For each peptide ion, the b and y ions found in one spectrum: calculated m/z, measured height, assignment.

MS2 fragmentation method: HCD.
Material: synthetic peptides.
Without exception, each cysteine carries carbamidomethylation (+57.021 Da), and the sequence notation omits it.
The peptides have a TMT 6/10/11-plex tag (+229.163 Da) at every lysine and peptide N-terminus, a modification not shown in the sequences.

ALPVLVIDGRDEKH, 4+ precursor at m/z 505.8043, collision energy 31
(301.207, 6) <b1+>; (400.217, 1) <y8+++>; (414.291, 100) <b2+>
(433.240, 13) <y9+++>; (470.935, 19) <y10+++>; (485.767, 1) <y6++>
(511.344, 4) <b3+>; (536.309, 3) <y12+++>; (599.823, 68) <y8++>
(610.413, 70) <b4+>; (622.380, 1) <b13+++>; (649.357, 97) <y9++>
(705.899, 75) <y10++>; (723.497, 18) <b5+>; (755.433, 10) <y11++>
(803.959, 1) <y12++>

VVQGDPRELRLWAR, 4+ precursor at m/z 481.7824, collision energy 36
(175.119, 2) <y1+>; (246.156, 1) <y2+>; (329.239, 6) <b1+>
(399.572, 100) <y9+++>; (407.756, 11) <y6++>; (428.307, 4) <b2+>
(432.235, 3) <y3+>; (472.277, 2) <y7++>; (545.319, 2) <y4+>
(556.366, 2) <b3+>; (613.387, 1) <b4+>; (728.414, 22) <b5+>

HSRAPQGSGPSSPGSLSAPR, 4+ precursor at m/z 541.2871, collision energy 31
(175.119, 5) <y1+>; (272.172, 9) <y2+>; (343.209, 10) <y3+>
(392.719, 53) <y8++>; (430.241, 59) <y4+>; (525.786, 8) <b8++>
(543.325, 21) <y5+>; (554.296, 48) <b9++>; (630.357, 24) <y6+>
(646.339, 47) <b11++>; (687.378, 57) <y7+>; (689.855, 100) <b12++>
(766.892, 14) <b14++>; (784.431, 32) <y8+>; (810.408, 12) <b15++>

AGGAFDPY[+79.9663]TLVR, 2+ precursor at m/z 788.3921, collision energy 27
(175.119, 11) <y1+>; (274.187, 2) <y2+>; (301.207, 5) <b1+>
(358.229, 2) <b2+>; (415.250, 2) <b3+>; (486.287, 3) <b4+>
(633.356, 4) <b5+>; (748.383, 100) <b6+>; (828.402, 72) <y6+>
(943.428, 2) <y7+>; (1218.555, 1) <y10+>; (1275.577, 2) <y11+>
(1302.597, 1) <b10+>; (1401.665, 3) <b11+>

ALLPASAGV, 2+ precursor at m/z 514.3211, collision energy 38
(118.086, 9) <y1+>; (175.108, 19) <y2+>; (246.145, 3) <y3+>
(301.207, 7) <b1+>; (414.291, 30) <b2+>; (527.375, 100) <b3+>
(624.428, 3) <b4+>; (695.465, 20) <b5+>; (782.497, 11) <b6+>
(853.534, 3) <b7+>; (910.556, 3) <b8+>

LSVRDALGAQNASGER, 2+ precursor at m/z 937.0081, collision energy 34
(175.119, 100) <y1+>; (343.254, 34) <b1+>; (361.183, 9) <y3+>
(430.286, 30) <b2+>; (448.215, 10) <y4+>; (519.252, 9) <y5+>
(529.355, 10) <b3+>; (620.864, 15) <b10++>; (633.295, 7) <y6+>
(677.886, 29) <b11++>; (685.456, 10) <b4+>; (713.404, 13) <b12++>
(765.885, 8) <y15++>; (800.483, 35) <b5+>; (849.952, 17) <b15++>
(889.412, 13) <y9+>; (1002.496, 14) <y10+>; (1073.533, 73) <y11+>
(1188.560, 28) <y12+>; (1240.721, 7) <b10+>; (1698.897, 28) <b15+>